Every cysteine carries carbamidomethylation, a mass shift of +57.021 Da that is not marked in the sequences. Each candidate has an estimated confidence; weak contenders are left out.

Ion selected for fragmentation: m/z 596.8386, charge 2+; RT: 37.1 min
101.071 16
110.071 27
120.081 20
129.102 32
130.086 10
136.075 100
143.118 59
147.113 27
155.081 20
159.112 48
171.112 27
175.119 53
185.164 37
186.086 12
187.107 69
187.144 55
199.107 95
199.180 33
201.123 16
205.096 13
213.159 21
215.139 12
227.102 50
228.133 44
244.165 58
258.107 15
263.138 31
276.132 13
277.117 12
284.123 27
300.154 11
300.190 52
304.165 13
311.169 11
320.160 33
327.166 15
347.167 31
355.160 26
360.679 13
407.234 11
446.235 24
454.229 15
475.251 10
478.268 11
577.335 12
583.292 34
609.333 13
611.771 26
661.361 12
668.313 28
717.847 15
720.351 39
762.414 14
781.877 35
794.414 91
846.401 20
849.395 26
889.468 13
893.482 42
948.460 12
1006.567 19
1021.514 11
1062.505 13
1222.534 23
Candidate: SVLVGQSLSFR
P(correct): 99%
Mods: none; Chemical formula: C53H89N15O16; Cleavages seen: 5 of 10; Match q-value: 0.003; Precursor neutral mass: 1191.663 Da; Order not fixed by the main ion series: S1-V2, G5-Q6, S7-F10
What each peak is:
y1 +R 175.119
y5 609.333
y7 +GQ 794.414
y8 +V 893.482
y9 +L 1006.567
b2 +SV 187.107
b3 +L 300.190
a2 159.112
Imm-Q 101.071
Imm-F 120.081

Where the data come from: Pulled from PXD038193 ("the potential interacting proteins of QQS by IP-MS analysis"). Sampled organism(s): Arabidopsis thaliana. Recorded for this sample: material: anthers; time: flower stage 12-15; genotype: QQS overexpression (35S:QQS-GFP); extract: anti-GFP immunoprecipitation. The protease used was trypsin. Instrument: LTQ, HCD.